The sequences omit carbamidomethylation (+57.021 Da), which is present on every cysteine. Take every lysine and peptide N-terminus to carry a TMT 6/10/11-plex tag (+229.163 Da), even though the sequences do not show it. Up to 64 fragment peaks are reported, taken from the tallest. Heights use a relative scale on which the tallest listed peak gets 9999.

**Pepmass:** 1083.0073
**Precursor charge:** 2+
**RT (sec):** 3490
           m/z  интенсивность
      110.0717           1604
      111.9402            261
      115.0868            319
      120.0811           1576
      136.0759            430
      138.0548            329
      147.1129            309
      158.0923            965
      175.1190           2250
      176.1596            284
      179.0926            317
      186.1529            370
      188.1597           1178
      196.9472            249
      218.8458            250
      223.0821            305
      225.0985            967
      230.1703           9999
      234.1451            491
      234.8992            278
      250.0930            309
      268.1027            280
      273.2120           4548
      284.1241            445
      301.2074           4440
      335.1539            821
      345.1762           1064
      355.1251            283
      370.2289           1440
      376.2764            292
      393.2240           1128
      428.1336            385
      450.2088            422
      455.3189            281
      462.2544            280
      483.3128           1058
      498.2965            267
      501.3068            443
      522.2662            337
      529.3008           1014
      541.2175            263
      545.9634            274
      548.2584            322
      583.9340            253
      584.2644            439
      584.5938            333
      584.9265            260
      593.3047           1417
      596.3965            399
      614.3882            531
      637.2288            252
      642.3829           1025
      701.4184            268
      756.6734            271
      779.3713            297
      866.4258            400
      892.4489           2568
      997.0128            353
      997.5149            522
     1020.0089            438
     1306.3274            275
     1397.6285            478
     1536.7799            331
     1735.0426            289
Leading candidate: ACLISM[+15.9949]GYNMGEAEFAR
ID confidence: more likely than not
Alternatives: ACLISMGYNM[+15.9949]GEAEFAR [less likely]
Annotation, assuming the first: 175.1190 -> y1 | 393.2240 -> y3 | 522.2662 -> y4 | 593.3047 -> y5 | 779.3713 -> y7 | 301.2074 -> b1 | 158.0923 -> y1-NH3 | 273.2120 -> a1 | 120.0811 -> imm(F) | 136.0759 -> imm(Y) | 230.1703 -> intact tag

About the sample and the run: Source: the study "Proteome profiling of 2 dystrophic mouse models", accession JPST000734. Source organism: Mus musculus. The peptides come from proteins digested with trypsin. Instrument: Q Exactive, HCD.